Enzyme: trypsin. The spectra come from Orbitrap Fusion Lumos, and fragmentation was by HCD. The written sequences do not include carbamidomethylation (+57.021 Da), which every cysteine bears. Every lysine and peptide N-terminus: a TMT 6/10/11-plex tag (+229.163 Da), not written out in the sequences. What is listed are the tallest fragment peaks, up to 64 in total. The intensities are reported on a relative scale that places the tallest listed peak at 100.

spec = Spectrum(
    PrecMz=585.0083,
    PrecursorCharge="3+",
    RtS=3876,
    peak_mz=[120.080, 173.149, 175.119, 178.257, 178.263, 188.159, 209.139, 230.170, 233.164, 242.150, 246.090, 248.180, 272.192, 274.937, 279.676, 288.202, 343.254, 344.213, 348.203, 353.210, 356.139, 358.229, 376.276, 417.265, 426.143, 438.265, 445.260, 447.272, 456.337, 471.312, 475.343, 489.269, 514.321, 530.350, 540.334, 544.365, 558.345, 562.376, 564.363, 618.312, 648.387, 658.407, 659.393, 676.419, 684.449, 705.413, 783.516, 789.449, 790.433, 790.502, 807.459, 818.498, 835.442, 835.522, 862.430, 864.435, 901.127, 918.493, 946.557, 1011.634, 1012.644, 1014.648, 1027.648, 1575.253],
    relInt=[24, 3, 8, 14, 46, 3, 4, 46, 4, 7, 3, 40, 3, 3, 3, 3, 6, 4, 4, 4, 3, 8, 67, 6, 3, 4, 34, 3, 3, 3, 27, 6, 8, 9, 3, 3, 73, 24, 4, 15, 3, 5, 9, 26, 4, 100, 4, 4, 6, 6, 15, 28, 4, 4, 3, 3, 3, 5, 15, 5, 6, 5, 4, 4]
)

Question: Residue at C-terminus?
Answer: K (lysine).

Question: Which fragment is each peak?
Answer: 376.276 (y1); 475.343 (y2); 562.376 (y3); 676.419 (y4); 807.459 (y5); 344.213 (b1); 445.260 (b2); 558.345 (b3); 705.413 (b4); 818.498 (b5); 946.557 (b6); 544.365 (y3-H2O); 658.407 (y4-H2O); 659.393 (y4-NH3); 789.449 (y5-H2O); 790.433 (y5-NH3); 918.493 (y6-NH3); 540.334 (b3-H2O); 417.265 (a2); 530.350 (a3); 790.502 (a5); 242.150 (int. LQ); 246.090 (int. MN); 120.080 (Imm-F); 230.170 (intact tag)

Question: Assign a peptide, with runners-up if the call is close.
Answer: {"NTLFLQMNSVK": "99%"}

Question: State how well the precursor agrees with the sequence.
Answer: That is an error of +1.2 ppm, since the calculated m/z is 585.0076.

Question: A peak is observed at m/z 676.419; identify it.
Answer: At m/z 676.419: y4, corresponding to the last 4 residues (NSVK), charge 1+.